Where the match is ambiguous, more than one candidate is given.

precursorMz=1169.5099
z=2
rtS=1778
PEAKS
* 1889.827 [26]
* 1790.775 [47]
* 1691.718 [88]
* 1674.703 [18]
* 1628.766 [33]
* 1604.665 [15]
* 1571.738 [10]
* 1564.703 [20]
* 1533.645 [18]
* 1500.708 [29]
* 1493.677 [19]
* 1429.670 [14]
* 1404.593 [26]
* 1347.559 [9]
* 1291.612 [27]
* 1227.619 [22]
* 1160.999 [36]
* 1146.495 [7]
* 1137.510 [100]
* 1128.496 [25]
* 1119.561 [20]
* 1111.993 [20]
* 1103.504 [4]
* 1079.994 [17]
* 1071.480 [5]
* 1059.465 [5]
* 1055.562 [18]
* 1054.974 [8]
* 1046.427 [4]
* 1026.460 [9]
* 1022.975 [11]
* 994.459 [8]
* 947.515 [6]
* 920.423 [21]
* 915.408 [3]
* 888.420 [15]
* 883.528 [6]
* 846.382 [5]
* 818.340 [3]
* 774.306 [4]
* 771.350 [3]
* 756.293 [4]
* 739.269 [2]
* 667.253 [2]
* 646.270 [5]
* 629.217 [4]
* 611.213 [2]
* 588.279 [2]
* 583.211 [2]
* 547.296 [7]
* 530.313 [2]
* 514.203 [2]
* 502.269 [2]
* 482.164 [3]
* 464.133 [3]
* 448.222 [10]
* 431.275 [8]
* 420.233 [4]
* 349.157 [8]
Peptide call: DNGPDFGAASDGDGDRNM[+15.9949]VLGNK
How sure: good, 90%
Mods: oxidation on M18; Error: +5.3 ppm; Share of listed intensity explained: 56%; Cleavages seen: 9 of 22; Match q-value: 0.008
Peak assignments: y8 at 947.52, y10 at 1119.56, y12 at 1291.61, y14 at 1493.68, y15 at 1564.70, y18^2 at 920.42, y20^2 at 1026.46, y21^2 at 1054.97, y22^2 at 1111.99, b8 at 774.31, y10-CH4SO at 1055.56, y12-CH4SO at 1227.62, y14-CH4SO at 1429.67, y15-CH4SO at 1500.71, y16-CH4SO at 1571.74, y17-CH4SO at 1628.77, y18-CH4SO^2 at 888.42, y20-CH4SO^2 at 994.46, y21-CH4SO^2 at 1022.98, y22-CH4SO^2 at 1079.99, b6-NH3 at 629.22, b8-H2O at 756.29, parent-CH4SO^2 at 1137.51, parent-NH3^2 at 1161.00
Apparently also in the isolation window: AYNVVVSAEGSNSGSGSSSSEAYK, charge 2, m/z 1169.03; its peaks: b4 at 448.22, y7 at 771.35, y9 at 915.41, y11 at 1059.47, y12 at 1146.50, y15 at 1404.59, y16 at 1533.65, y17 at 1604.67, y19 at 1790.78

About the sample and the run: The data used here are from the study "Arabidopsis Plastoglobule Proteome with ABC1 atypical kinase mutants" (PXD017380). Sample origin: Arabidopsis thaliana. Recorded for this sample: strain: Col-0; time: 2.5 weeks growth; medium: soil, 16 hour photoperiod. Proteins were digested with trypsin. The mass spectrometer used for acquisition was Q Exactive.